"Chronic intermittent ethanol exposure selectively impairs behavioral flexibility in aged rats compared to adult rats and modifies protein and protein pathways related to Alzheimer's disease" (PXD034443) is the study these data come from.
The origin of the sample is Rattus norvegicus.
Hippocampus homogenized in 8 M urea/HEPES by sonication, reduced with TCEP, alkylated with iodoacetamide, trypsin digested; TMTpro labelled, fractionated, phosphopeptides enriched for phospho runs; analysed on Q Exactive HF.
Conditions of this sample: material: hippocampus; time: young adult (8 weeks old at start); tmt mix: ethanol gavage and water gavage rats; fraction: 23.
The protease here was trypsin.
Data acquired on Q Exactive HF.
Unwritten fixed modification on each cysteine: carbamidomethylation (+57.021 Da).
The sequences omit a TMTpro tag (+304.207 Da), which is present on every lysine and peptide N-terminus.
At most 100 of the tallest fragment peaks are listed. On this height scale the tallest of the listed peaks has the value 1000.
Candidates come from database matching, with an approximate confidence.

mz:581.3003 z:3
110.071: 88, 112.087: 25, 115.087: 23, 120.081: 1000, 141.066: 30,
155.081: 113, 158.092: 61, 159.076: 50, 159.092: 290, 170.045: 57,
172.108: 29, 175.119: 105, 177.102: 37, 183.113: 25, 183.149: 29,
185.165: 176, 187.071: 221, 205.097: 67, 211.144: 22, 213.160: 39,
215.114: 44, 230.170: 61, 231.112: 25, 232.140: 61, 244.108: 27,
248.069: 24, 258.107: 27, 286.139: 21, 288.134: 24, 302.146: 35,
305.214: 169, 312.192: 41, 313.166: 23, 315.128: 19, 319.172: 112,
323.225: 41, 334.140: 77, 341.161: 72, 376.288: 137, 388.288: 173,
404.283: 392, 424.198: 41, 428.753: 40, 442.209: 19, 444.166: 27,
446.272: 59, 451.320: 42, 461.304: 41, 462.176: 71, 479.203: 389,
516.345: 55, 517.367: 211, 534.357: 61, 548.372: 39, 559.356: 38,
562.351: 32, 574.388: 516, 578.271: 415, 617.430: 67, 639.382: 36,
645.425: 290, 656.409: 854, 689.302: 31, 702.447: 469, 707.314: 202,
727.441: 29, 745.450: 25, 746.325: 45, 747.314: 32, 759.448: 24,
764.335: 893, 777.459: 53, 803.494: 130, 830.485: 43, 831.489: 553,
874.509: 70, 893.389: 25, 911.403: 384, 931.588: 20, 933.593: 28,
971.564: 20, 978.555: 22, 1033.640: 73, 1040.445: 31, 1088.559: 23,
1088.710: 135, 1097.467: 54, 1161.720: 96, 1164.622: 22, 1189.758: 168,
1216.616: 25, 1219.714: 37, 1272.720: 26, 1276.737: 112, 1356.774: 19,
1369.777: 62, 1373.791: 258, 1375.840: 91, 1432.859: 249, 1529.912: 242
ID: VIGAGEFGEVCSGR, 99%
Mass error: +0.1 ppm | Share of listed intensity explained: 61% | Measured neutral mass: 1740.879 Da | Residues the ladder does not order: none
Identified fragments: 175.119: y1 +R, 232.140: y2 +G, 319.172: y3 +S, 479.203: y4 +C, 578.271: y5 +V, 707.314: y6 +E, 764.335: y7 +G, 911.403: y8 +F, 1040.445: y9 +E, 1097.467: y10 +G, 404.283: b1 +V, 517.367: b2 +I, 574.388: b3 +G, 645.425: b4 +A, 702.447: b5 +G, 831.489: b6 +E, 978.555: b7 +F, 1164.622: b9 +GE, 158.092: y1-NH3, 215.114: y2-NH3, 302.146: y3-NH3, 462.176: y4-NH3, 689.302: y6-H2O, 746.325: y7-H2O, 747.314: y7-NH3, 893.389: y8-H2O, 376.288: a1, 617.430: a4, 803.494: a6, 159.076: internal GE-CO, 177.102: internal FG-CO, 187.071: internal GE, 205.097: internal FG, 248.069: internal CS, 258.107: internal AGE, 286.139: internal GEV, 315.128: internal GAGE, 334.140: internal GEF, 112.087: imm R-NH3, 120.081: imm F, 305.214: cleaved tag